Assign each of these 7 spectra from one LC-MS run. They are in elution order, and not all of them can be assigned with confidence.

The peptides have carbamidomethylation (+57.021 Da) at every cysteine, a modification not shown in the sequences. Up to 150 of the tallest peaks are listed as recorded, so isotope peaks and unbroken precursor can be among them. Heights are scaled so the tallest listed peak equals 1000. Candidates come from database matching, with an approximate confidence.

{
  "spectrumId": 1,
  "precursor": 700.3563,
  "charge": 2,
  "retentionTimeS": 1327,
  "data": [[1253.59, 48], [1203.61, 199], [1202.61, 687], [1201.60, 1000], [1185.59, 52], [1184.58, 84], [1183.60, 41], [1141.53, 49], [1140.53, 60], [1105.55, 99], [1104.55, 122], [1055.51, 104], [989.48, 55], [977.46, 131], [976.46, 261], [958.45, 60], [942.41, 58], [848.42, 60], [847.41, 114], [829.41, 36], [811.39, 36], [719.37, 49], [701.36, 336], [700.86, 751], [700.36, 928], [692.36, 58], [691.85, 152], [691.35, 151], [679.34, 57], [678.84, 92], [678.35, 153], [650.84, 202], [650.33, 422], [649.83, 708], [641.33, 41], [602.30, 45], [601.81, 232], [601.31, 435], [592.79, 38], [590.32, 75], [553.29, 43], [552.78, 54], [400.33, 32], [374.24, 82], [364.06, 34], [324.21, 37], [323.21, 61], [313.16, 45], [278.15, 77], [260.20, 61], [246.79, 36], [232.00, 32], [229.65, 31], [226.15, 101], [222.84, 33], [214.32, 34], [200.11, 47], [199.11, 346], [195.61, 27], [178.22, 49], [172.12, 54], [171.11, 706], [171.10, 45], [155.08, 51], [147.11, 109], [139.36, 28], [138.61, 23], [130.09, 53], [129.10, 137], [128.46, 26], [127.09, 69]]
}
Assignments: 147.11: y1+, 260.20: y2+, 374.24: y3+, 590.32: y5+, 847.41: y7+, 976.46: y8+, 1104.55: y9+, 552.78: y9++, 1201.60: y10+, 601.31: y10++, 649.83: y11++, 199.11: b2+, 1140.53: b10+, 1253.59: b11+, 129.10: y1-H2O+, 130.09: y1-NH3+, 829.41: y7-H2O+, 958.45: y8-H2O+, 1183.60: y10-H2O+, 1184.58: y10-NH3+, 592.79: y10-NH3++, 641.33: y11-NH3++, 278.15: b3-H2O+, 171.11: a2+, 691.35: p-H2O++, 691.85: p-NH3++, 700.36: p++, 226.15: int(PK), 323.21: int(PPK), 172.12: a2+ 13C, 200.11: b2+ 13C, 553.29: y9++ 13C, 601.81: y10++ 13C, 650.33: y11++ 13C, 650.84: y11++ 13C2, 692.36: p-NH3++ 13C, 700.86: p++ 13C, 701.36: p++ 13C2, 848.42: y7+ 13C, 977.46: y8+ 13C, 1141.53: b10+ 13C, 1185.59: y10-NH3+ 13C, 1202.61: y10+ 13C, 1203.61: y10+ 13C2
Best match: TPPKEEQSENLK - firm

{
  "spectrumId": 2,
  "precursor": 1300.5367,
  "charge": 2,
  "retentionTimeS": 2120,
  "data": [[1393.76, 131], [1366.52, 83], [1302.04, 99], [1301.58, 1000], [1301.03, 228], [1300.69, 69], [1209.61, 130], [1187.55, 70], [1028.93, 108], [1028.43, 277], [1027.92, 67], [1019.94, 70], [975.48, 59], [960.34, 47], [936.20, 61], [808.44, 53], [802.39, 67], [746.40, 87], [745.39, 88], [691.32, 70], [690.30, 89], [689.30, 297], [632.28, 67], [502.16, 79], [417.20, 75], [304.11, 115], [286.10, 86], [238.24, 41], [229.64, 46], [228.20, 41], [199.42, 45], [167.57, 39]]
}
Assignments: 632.28: y5+, 689.30: y6+, 802.39: y7+, 1027.92: y17++, 304.11: b3+, 417.20: b4+, 286.10: b3-H2O+, 502.16: int(PECD), 690.30: y6+ 13C
Best match: SSELEPECDQCKDGYIGPNCNK - good

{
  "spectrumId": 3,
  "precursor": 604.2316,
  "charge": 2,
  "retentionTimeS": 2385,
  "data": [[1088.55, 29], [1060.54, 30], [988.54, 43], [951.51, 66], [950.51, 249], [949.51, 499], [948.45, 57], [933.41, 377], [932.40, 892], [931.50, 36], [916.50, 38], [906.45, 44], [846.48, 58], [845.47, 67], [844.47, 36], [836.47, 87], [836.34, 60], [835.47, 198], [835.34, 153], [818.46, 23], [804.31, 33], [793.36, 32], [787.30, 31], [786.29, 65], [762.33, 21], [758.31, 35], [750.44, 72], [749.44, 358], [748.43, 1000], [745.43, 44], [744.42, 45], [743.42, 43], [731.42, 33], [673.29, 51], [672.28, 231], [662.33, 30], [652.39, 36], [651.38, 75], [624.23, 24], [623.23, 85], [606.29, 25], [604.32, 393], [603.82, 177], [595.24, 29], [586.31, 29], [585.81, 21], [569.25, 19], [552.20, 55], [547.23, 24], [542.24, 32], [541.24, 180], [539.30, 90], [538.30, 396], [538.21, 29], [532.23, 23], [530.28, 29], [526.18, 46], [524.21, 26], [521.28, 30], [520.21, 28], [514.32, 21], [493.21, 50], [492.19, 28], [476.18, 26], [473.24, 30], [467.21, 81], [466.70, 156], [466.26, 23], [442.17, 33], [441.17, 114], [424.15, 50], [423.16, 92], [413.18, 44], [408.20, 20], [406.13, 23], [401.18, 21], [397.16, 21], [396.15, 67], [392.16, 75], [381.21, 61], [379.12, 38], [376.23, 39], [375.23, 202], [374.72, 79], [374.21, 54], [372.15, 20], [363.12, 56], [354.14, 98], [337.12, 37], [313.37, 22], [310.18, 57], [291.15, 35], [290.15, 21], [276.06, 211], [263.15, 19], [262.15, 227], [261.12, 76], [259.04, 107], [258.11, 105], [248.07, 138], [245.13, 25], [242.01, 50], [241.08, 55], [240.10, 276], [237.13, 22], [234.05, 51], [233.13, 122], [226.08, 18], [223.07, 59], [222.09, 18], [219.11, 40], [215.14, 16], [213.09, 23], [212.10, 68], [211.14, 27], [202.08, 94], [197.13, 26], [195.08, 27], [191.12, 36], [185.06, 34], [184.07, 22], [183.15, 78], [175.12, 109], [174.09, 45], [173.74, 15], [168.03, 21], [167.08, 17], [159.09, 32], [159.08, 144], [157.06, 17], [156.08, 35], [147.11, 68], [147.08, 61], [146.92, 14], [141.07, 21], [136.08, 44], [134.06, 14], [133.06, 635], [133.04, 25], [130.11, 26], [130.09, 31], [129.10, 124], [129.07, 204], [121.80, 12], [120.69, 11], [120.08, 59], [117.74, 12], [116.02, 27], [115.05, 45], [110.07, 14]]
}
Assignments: 147.11: y1+, 310.18: y2+, 381.21: y3+, 541.24: y4+, 672.28: y5+, 835.34: y6+, 932.40: y7+, 466.70: y7++, 276.06: b2+, 129.10: y1-H2O+, 130.09: y1-NH3+, 538.21: y8-NH3++, 248.07: a2+, 363.12: int(MCA), 392.16: int(PYM), 526.18: int(YMCA), 552.20: int(CPYM), 623.23: int(PYMCA), 786.29: int(PYMCAY), 133.04: imm. C(cam), 136.08: imm. Y, 130.11: y1-H2O+ 13C, 467.21: y7++ 13C, 542.24: y4+ 13C, 624.23: int(PYMCA) 13C, 673.29: y5+ 13C, 787.30: int(PYMCAY) 13C, 836.34: y6+ 13C, 933.41: y7+ 13C
Best match: DCPYMCAYK - firm

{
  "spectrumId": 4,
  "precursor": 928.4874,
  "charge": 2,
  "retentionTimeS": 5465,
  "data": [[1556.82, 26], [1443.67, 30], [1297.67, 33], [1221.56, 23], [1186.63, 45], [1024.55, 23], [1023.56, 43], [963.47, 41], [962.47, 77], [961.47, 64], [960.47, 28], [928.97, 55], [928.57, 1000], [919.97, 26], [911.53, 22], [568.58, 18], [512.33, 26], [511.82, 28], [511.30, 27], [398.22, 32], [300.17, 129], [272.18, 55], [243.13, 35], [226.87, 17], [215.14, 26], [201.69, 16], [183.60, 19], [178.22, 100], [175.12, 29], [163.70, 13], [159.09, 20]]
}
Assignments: 398.22: y3+, 511.30: y4+, 1023.56: y9+, 1186.63: y10+, 1556.82: y13+, 300.17: b2+, 1297.67: y11-NH3+, 272.18: a2+, 215.14: int(IE-CO), 243.13: int(IE), 159.09: imm. W
Best match: LWIEQYGNVEIINHK - good

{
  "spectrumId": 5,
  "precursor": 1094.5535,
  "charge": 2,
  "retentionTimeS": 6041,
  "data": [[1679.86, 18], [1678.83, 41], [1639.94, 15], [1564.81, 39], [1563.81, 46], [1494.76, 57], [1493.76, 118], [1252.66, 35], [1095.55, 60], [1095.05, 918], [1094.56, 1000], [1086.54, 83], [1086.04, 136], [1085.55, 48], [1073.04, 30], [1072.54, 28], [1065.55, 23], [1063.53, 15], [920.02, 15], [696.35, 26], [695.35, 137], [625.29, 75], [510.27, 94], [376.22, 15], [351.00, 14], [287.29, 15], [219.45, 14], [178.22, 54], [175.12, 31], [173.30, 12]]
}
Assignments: 175.12: y1+, 510.27: y4+, 625.29: y5+, 1493.76: y13+, 695.35: b6+, 1252.66: b11+, 1563.81: b14+, 1678.83: b15+, 1085.55: p-H2O++, 1086.04: p-NH3++, 696.35: b6+ 13C, 1086.54: p-NH3++ 13C, 1494.76: y13+ 13C, 1564.81: b14+ 13C
Best match: RPTPQDSPIFLPVDDTSFR - good

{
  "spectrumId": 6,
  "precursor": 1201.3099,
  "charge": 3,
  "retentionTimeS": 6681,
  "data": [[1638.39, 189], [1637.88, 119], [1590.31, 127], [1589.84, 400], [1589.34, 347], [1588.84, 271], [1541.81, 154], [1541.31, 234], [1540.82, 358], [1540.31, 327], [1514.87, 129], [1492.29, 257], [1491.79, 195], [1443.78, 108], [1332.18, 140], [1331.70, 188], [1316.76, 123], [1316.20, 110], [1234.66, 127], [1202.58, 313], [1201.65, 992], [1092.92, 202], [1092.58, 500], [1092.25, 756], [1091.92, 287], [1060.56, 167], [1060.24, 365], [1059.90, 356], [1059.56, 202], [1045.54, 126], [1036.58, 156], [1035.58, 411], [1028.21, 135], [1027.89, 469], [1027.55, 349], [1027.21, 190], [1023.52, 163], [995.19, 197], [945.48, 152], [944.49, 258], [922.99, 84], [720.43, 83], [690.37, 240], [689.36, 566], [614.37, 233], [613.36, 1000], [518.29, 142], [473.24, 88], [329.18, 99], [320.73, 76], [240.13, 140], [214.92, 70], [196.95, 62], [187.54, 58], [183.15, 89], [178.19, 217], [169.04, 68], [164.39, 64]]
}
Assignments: 613.36: y5+, 1035.58: y9+, 518.29: y9++, 1316.76: y12+, 1514.87: y14+, 1491.79: y29++, 1540.31: y30++, 1588.84: y31++, 329.18: b4+, 240.13: b3-H2O+, 614.37: y5+ 13C, 1036.58: y9+ 13C, 1492.29: y29++ 13C, 1540.82: y30++ 13C, 1541.31: y30++ 13C2, 1541.81: y30++ 13C3, 1589.34: y31++ 13C, 1589.84: y31++ 13C2
Best match: LSGAPPPPPSAPARPCPAPAPTPTPAIPPIDPEVLR - tentative

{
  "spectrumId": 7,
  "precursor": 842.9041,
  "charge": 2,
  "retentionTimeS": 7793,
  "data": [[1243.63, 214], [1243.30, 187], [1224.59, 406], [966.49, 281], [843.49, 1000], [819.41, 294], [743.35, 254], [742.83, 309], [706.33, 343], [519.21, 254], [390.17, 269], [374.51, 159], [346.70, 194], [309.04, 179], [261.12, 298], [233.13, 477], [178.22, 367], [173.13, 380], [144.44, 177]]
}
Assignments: 706.33: y6+, 819.41: y7+, 966.49: y8+, 1224.59: y10+, 742.83: y12++, 261.12: y2-NH3+, 173.13: a2+, 390.17: int(PYE), 519.21: int(PYEE)
Best match: SIPYEEFLGQGWMK - good

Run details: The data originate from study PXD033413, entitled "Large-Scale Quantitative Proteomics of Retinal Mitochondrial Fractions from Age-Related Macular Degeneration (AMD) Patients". Species sampled: Homo sapiens. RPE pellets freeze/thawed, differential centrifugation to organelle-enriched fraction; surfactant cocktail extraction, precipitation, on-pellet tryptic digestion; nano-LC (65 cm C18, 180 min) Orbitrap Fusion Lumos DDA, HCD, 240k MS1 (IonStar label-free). Digestion protease: trypsin. The measurements were made on Orbitrap Fusion Lumos.